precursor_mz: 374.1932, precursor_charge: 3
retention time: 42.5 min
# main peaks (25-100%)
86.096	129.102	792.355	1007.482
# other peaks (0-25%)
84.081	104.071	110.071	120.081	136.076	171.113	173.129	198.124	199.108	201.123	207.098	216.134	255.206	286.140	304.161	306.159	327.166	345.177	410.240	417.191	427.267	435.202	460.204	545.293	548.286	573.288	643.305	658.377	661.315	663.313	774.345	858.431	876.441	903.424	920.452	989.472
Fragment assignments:
* 306.159 = y2
* 435.202 = y3
* 548.286 = y4
* 663.313 = y5
* 792.355 = y6
* 920.452 = y7
* 1007.482 = y8
* 201.123 = b2
* 573.288 = b5
* 417.191 = y3-18
* 774.345 = y6-18
* 903.424 = y7-17
* 989.472 = y8-18
* 173.129 = a2
* 545.293 = a5
* 198.124 = internal SK-18
* 216.134 = internal SK
* 327.166 = internal SKE-18
* 345.177 = internal SKE
* 460.204 = internal SKED
* 84.081 = imm. K-17
* 86.096 = imm. L/I
Sequences that fit:
1. LSKEDIERM 0.99
Modifications: none
Calculated monoisotopic mass: 1119.5594 Da
Matched intensity: 77%
Cleavages seen: 7 of 8
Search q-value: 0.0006
From protein: Heat shock cognate 71 kDa protein (HSPA8, P11142)
Organism: Homo sapiens

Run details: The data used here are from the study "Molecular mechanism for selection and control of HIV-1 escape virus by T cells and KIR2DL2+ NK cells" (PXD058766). The study's record names Homo sapiens and Human immunodeficiency virus 1. Conditions of this sample: strain: CD4.221-C*12:02; material: B lymphoblastoid cells; treatment: HIV-1 NL4-3 PolV472A infection; genotype: virus Pol V472A mutant; time: 3 days post infection; extract: HLA class I peptides (W6/32 immunoprecipitation); fraction: even fraction pool. These are peptides measured without any protease digest. Data acquired on Q Exactive HF.